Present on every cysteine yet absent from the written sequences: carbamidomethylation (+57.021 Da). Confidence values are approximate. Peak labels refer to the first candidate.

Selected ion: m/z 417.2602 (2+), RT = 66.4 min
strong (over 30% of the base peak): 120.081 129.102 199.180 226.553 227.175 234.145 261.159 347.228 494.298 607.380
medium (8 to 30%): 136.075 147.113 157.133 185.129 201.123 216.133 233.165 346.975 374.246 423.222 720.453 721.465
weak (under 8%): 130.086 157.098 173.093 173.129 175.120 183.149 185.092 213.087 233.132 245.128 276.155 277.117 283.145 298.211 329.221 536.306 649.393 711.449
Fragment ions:
| m/z | ion |
|---|---|
| 147.113 | y1 |
| 276.155 | y2 |
| 423.222 | y3 |
| 536.306 | y4 |
| 649.393 | y5 |
| 185.129 | b2 |
| 298.211 | b3 |
| 129.102 | y1-H2O |
| 130.086 | y1-NH3 |
| 157.133 | a2 |
| 120.081 | immonium F |
Best candidate: LALIFEK
Estimated confidence: 70%
Other candidates: anything else - 30%
Neutral mass: 832.506 Da

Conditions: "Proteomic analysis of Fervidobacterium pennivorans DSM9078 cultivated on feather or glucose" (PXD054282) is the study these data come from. Organism(s): Fervidobacterium pennivorans DSM 9078. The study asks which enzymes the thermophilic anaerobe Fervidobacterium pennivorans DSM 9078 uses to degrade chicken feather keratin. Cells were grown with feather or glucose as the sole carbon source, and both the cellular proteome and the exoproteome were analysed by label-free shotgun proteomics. The sample: strain: DSM 9078; genome: CP003260. The proteins had been digested by trypsin. Data acquired on Orbitrap Exploris 480.